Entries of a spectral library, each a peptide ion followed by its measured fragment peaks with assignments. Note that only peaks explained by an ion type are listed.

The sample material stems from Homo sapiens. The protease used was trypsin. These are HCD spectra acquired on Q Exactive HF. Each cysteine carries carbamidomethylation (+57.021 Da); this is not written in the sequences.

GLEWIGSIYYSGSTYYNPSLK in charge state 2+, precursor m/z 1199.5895
mz=129.102 | abundance=40 | id=y1-H2O; mz=130.087 | abundance=9 | id=y1-NH3; mz=136.076 | abundance=55 | id=imm Y
mz=143.118 | abundance=33 | id=a2; mz=147.113 | abundance=23 | id=y1; mz=157.097 | abundance=19 | id=internal PS-CO
mz=159.092 | abundance=83 | id=imm W; mz=171.113 | abundance=52 | id=b2; mz=173.129 | abundance=10 | id=internal SI-CO
mz=185.093 | abundance=26 | id=internal PS; mz=201.124 | abundance=20 | id=internal SI; mz=260.197 | abundance=9 | id=y2
mz=298.119 | abundance=9 | id=internal EW-H2O; mz=298.178 | abundance=16 | id=internal PSL; mz=300.154 | abundance=58 | id=b3
mz=316.130 | abundance=25 | id=internal EW; mz=347.229 | abundance=17 | id=y3; mz=444.282 | abundance=100 | id=y4
mz=458.240 | abundance=19 | id=a4; mz=486.234 | abundance=57 | id=b4; mz=558.326 | abundance=46 | id=y5
mz=571.325 | abundance=10 | id=a5; mz=599.317 | abundance=24 | id=b5; mz=721.394 | abundance=38 | id=y6
mz=725.358 | abundance=20 | id=b7-H2O; mz=743.363 | abundance=9 | id=b7; mz=838.443 | abundance=22 | id=b8-H2O
mz=884.452 | abundance=25 | id=y7; mz=1072.524 | abundance=16 | id=y9; mz=1129.555 | abundance=40 | id=y10
mz=1216.589 | abundance=63 | id=y11; mz=1379.659 | abundance=44 | id=y12; mz=1542.714 | abundance=87 | id=y13
mz=1655.777 | abundance=19 | id=y14; mz=1742.822 | abundance=17 | id=y15; mz=1799.848 | abundance=52 | id=y16
Probability correct: 0.99

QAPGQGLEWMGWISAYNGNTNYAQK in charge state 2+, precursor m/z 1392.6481
mz=129.102 | abundance=15 | id=y1-H2O; mz=147.113 | abundance=12 | id=y1; mz=155.082 | abundance=12 | id=internal PG
mz=172.108 | abundance=26 | id=a2; mz=200.103 | abundance=14 | id=b2; mz=257.161 | abundance=17 | id=y2-H2O
mz=258.145 | abundance=24 | id=y2-NH3; mz=275.172 | abundance=17 | id=y2; mz=283.140 | abundance=77 | id=internal PGQ
mz=340.161 | abundance=34 | id=internal PGQG; mz=346.209 | abundance=35 | id=y3; mz=354.179 | abundance=11 | id=b4
mz=453.247 | abundance=30 | id=internal PGQGL; mz=465.209 | abundance=13 | id=b5-NH3; mz=509.272 | abundance=29 | id=y4
mz=522.232 | abundance=51 | id=b6-NH3; mz=582.288 | abundance=93 | id=internal PGQGLE; mz=623.314 | abundance=27 | id=y5
mz=635.313 | abundance=21 | id=b7-NH3; mz=724.366 | abundance=30 | id=y6; mz=763.370 | abundance=11 | id=b8-H2O
mz=764.355 | abundance=29 | id=b8-NH3; mz=781.375 | abundance=10 | id=b8; mz=838.412 | abundance=14 | id=y7
mz=878.400 | abundance=10 | id=y8-NH3; mz=895.425 | abundance=60 | id=y8; mz=950.442 | abundance=23 | id=b9-NH3
mz=992.440 | abundance=11 | id=y9-NH3; mz=1009.468 | abundance=52 | id=y9; mz=1081.481 | abundance=16 | id=b10-NH3
mz=1098.505 | abundance=14 | id=b10; mz=1114.513 | abundance=16 | id=y19-H2O²⁺; mz=1138.506 | abundance=13 | id=b11-NH3
mz=1155.519 | abundance=13 | id=b11; mz=1172.532 | abundance=40 | id=y10; mz=1243.567 | abundance=28 | id=y11
mz=1293.098 | abundance=15 | id=y23²⁺; mz=1313.576 | abundance=21 | id=y12-NH3; mz=1323.593 | abundance=12 | id=b12-H2O
mz=1324.592 | abundance=13 | id=b12-NH3; mz=1330.604 | abundance=100 | id=y12; mz=1443.692 | abundance=46 | id=y13
mz=1629.764 | abundance=14 | id=y14; mz=1686.792 | abundance=39 | id=y15; mz=1817.833 | abundance=15 | id=y16
Probability correct: 0.99